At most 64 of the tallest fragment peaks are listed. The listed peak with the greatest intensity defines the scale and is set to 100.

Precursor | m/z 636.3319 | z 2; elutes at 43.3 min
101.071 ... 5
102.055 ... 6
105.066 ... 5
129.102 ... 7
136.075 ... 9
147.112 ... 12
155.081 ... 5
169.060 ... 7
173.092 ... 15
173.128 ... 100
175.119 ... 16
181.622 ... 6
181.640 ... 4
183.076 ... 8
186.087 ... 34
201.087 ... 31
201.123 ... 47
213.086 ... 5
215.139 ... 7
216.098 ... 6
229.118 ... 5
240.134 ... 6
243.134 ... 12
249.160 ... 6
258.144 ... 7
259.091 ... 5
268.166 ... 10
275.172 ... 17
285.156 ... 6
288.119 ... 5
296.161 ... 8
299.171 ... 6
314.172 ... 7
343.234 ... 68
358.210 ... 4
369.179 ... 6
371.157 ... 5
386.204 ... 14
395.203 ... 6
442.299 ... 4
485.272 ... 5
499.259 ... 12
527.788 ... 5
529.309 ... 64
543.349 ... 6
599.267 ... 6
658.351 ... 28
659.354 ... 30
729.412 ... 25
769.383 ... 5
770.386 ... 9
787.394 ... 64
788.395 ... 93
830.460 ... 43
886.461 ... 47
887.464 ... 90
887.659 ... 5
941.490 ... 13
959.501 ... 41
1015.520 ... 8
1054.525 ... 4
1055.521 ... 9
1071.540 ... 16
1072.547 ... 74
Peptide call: SLGQVEEPTGVR
ID confidence: firm
Alternative assignments: none in contention
Modified residues: none; Calculated mass: 1270.6517 Da; Mass error: -2.0 ppm; Bond coverage: 7 of 11; Precursor neutral mass: 1270.649 Da; Residues the ladder does not order: S1-L2, P8-V11
Assignments: 175.119 y1 | 529.309 y5 | 658.351 y6 | 787.394 y7 | 886.461 y8 | 1071.540 y10 | 201.123 b2 | 258.144 b3 | 386.204 b4 | 485.272 b5 | 769.383 y7-H2O | 1054.525 y10-NH3 | 240.134 b3-H2O | 369.179 b4-NH3 | 173.128 a2 | 358.210 a4 | 285.156 GQV internal | 299.171 LGQ internal | 101.071 imm. Q | 102.055 imm. E

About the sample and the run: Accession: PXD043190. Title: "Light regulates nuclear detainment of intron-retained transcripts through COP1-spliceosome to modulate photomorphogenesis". The sample is from Arabidopsis thaliana. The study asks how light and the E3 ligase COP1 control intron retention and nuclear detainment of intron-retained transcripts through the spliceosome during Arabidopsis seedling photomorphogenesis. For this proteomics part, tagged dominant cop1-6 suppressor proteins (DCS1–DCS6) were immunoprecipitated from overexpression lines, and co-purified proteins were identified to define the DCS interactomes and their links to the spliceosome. The sample: genotype: DCS2 overexpression (YFP tag); treatment: immunoprecipitation bait DCS2 (YFP tag). The protease used was trypsin. Acquisition details: instrument Orbitrap Fusion, fragmentation HCD.